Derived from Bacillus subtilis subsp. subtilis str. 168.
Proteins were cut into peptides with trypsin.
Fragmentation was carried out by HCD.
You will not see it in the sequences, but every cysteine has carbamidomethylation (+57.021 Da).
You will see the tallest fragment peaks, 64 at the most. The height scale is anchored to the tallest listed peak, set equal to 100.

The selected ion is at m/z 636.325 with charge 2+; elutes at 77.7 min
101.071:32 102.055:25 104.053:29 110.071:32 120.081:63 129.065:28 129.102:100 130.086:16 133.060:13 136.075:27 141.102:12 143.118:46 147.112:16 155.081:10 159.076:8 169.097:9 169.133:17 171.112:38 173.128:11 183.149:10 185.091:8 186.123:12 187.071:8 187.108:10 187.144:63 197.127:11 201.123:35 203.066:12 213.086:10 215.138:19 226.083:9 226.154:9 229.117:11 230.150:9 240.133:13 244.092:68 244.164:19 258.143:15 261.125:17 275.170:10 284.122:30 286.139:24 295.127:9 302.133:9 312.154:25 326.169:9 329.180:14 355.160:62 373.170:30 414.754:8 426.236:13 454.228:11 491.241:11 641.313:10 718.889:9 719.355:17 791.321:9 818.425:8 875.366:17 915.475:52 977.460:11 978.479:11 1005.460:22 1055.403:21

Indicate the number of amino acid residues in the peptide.
Length: 12 residues.

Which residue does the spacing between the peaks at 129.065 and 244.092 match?
It works out to 115.027, which fits aspartate (D) (residue mass 115.027).

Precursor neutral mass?
1270.635 Da, which is the difference m/z − 1.00728 multiplied by 2.

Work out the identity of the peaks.
y1 +K at 147.112, y2 +Q at 275.170, y4 +TD at 491.241, y6 +DI at 719.355, y7 +V at 818.425, y8 +P at 915.475, b2 +GA at 129.065, b3 +D at 244.092, b5 +IP at 454.228, y1-H2O at 129.102, y1-NH3 at 130.086, y2-NH3 at 258.143, y3-NH3 at 373.170, b3-H2O at 226.083, a2 at 101.071, a5 at 426.236, int PVD at 312.154, int DIP at 326.169, int PVDITD at 641.313

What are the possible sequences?
GADIPVDITDQK
Probability correct: 99%

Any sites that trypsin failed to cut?
No.

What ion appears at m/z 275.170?
m/z 275.170 represents y2, namely the last 2 residues (QK), charge 1+.

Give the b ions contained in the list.
b2, b3 and b5.

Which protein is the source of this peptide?
Bifunctional protein PyrR (pyrR, P39765), residues 89 to 100.